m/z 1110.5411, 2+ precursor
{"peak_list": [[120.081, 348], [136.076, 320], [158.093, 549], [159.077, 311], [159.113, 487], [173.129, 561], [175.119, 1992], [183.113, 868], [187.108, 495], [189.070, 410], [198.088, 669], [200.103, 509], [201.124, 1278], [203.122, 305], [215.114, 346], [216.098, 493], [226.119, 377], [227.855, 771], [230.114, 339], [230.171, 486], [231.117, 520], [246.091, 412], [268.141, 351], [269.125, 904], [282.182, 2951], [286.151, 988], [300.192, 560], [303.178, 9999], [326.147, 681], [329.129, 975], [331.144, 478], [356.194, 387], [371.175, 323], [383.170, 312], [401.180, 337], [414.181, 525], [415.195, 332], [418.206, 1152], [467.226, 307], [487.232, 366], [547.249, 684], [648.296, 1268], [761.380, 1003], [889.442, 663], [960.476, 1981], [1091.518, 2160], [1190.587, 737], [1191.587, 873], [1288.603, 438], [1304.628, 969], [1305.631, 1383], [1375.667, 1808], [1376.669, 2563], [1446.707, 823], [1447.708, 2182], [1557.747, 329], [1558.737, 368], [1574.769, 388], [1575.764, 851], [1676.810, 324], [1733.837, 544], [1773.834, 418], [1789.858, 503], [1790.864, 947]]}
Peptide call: ISVMGGTQAANVMAQITEDQR, high
Formula: C90H154N28O33S2
Theoretical neutral mass: 2219.0675 Da
Precursor mass error: +0.1 ppm
Share of listed intensity explained: 78%
Backbone bonds with an ion: 17 of 20
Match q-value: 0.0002
Protein match: Probable methylcrotonoyl-CoA carboxylase beta chain, mitochondrial (Mccc2, Q9V9A7)
Position in protein: 485-505
Taxon: Drosophila melanogaster
Measured neutral mass: 2219.068 Da
Stretches of unproven order: I1-S2, G5-T7
Explained peaks: y2 = 303.178 | b3-H2O = 282.182 | y12+i = 1376.669 | y9 = 1091.518 | y1 = 175.119 | y8 = 960.476 | y12 = 1375.667 | y11+i = 1305.631 | b2 = 201.124 | y5 = 648.296 | y3 = 418.206 | y6 = 761.380 | y2-NH3 = 286.151 | y11 = 1304.628 | y17+i = 1790.864 | y10+i = 1191.587 | b2-H2O = 183.113 | y13 = 1446.707 | y10 = 1190.587 | y4 = 547.249 | int. GGT-H2O = 198.088 | y7 = 889.442 | a2 = 173.129 | b3 = 300.192 | y1-NH3 = 158.093 | int. VM = 231.117 | int. QA = 200.103 | y17 = 1789.858 | int. SV = 187.108 | int. GGT = 216.098 | int. SV-CO = 159.113 | int. MAQ = 331.144 | int. MGG = 246.091 | int. MG = 189.070 | y14 = 1574.769 | int. AANV = 356.194 | int. TQ = 230.114 | y3-NH3 = 401.180 | y14-NH3 = 1557.747 | int. GT = 159.077 | int. VM-CO = 203.122

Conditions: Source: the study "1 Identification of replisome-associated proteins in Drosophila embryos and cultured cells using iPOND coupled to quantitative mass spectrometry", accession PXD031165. The origin of the sample is Drosophila melanogaster. Enzyme used for proteolysis: trypsin. Fragmented using HCD.